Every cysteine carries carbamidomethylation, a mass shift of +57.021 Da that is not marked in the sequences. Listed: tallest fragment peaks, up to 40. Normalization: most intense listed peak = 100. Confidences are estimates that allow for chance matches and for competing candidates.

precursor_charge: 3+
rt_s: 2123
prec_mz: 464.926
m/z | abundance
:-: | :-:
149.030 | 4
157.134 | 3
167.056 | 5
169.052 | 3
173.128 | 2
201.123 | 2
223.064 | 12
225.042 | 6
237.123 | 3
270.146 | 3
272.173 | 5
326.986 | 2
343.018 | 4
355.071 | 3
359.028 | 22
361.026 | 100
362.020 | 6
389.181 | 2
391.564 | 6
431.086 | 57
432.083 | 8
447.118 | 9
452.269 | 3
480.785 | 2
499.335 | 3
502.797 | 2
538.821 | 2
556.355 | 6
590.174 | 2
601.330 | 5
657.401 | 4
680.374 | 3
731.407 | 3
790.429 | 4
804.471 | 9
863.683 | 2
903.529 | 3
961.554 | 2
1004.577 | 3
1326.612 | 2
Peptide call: YGPATVFTGPVRK (prob. 0.90)
Mods: none
Calculated monoisotopic mass: 1391.7561 Da
Share of listed intensity explained: 13%
Bonds covered: 7 of 12
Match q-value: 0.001
Measured neutral mass: 1391.756 Da
Fragment annotation: 499.335 is y4 | 556.355 is y5 | 657.401 is y6 | 804.471 is y7 | 903.529 is y8 | 452.269 is y8(2+) | 1004.577 is y9 | 502.797 is y9(2+) | 391.564 is y11(3+) | 389.181 is b4

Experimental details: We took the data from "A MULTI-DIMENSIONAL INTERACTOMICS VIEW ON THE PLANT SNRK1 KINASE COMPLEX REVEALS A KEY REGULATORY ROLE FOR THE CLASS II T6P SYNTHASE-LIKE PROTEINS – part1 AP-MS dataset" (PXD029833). organism=Arabidopsis thaliana. Proteolysis: trypsin.